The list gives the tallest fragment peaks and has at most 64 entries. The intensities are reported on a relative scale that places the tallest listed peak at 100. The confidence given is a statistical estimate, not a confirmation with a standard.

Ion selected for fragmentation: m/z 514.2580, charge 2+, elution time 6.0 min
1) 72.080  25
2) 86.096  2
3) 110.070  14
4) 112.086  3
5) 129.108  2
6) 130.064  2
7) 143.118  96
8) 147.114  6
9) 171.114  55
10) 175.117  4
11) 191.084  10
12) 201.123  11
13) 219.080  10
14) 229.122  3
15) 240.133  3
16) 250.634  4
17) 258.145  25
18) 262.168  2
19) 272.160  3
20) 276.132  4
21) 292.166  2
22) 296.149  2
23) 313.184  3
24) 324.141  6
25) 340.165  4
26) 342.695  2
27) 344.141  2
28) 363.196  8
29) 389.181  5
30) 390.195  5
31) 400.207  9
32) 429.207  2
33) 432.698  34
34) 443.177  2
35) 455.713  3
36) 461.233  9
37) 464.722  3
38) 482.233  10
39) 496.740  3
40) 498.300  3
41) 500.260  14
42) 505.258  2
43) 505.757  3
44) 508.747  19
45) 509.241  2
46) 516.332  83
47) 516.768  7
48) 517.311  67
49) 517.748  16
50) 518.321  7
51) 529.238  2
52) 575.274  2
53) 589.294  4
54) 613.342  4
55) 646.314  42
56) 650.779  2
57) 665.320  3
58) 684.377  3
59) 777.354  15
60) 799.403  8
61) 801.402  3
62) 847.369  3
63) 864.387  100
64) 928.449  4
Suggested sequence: VEDALHSTR
ID confidence: 99%
Modifications: none
Chemical formula: C42H70N14O16
Precursor mass error: -7.8 ppm
Intensity explained: 16%
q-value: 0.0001
Protein: Chaperonin GroEL (groL, G4SW72)
Protein positions: 396-404
Ion assignments: 72.080 imm(V) | 86.096 imm(L/I) | 110.070 imm(H) | 112.086 imm(R-NH3) | 175.117 y1+ | 201.123 a2+ | 229.122 b2+ | 250.634 y4++ | 342.695 y6++ | 344.141 b3+ | 363.196 y3+ | 400.207 y7++ | 464.722 y8++ | 500.260 y4+ | 505.258 precursor-H2O++ | 505.757 precursor-NH3++ | 613.342 y5+ | 665.320 b6+ | 684.377 y6+ | 799.403 y7+ | 928.449 y8+

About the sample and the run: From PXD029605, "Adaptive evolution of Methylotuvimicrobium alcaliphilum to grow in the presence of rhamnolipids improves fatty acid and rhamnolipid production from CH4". Sampled organism(s): Methylotuvimicrobium alcaliphilum 20Z. Recorded for this sample: material: cells; medium: Pi medium with methane. Protein cleavage by trypsin. MS/MS acquired on 6550 iFunnel Q-TOF LC/MS.